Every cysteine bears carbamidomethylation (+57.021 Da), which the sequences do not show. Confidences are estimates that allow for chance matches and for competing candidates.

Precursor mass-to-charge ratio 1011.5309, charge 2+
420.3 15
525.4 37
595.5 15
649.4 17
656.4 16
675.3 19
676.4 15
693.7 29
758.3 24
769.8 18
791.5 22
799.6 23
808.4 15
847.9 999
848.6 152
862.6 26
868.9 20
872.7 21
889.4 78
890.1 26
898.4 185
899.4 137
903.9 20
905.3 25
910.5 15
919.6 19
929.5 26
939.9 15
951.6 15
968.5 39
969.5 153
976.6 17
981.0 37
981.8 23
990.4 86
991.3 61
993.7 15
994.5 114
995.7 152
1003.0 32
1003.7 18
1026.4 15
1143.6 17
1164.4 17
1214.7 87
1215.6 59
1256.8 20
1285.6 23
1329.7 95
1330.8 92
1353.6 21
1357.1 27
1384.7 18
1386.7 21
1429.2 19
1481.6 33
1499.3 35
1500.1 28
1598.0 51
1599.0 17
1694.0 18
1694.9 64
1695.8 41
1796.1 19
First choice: VQTPPAVDPAEFFVLTER[Label:13C(6)]
Confidence: 80%
Not ruled out: none
Annotation:
y10 1214.7
y11 1329.7
y15²⁺ 847.9
y16²⁺ 898.4
b8-NH3 791.5
b16-H2O 1694.9
y10+i 1215.6
y11+i 1330.8
b16-H2O+i 1695.8

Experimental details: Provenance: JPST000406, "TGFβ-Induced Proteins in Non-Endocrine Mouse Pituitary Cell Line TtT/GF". The sample analysed here came from Mus musculus. Cleaved with trypsin. Measured on LTQ Orbitrap. Fragment masses are of low resolution, good to about 0.5 m/z.